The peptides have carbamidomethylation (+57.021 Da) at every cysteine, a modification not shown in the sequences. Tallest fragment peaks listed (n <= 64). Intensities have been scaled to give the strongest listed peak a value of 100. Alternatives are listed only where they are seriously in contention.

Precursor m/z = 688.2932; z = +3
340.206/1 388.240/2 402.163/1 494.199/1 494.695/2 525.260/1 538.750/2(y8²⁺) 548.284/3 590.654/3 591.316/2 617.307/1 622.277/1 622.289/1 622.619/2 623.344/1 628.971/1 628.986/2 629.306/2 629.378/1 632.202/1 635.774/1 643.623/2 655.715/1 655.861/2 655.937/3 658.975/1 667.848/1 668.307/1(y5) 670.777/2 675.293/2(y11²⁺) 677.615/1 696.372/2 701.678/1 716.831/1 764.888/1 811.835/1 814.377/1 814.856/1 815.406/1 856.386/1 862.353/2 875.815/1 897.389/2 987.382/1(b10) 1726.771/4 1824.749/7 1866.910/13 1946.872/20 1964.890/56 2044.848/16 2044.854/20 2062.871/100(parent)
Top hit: DDVAPESGDTT[+79.9663]VKKPES[+79.9663]K
Probability correct: 0.55
Runners-up: none of these [0.45]
Observed mass: 2061.858 Da

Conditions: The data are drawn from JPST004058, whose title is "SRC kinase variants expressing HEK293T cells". The sample comes from Homo sapiens. HEK293T cells expressing GFP-fused SRC kinase domain variants were compared with GFP-only control cells. Phosphopeptides were enriched and analysed by phosphoproteomics to study the effects of the variants. The protein sample was treated with trypsin for digestion.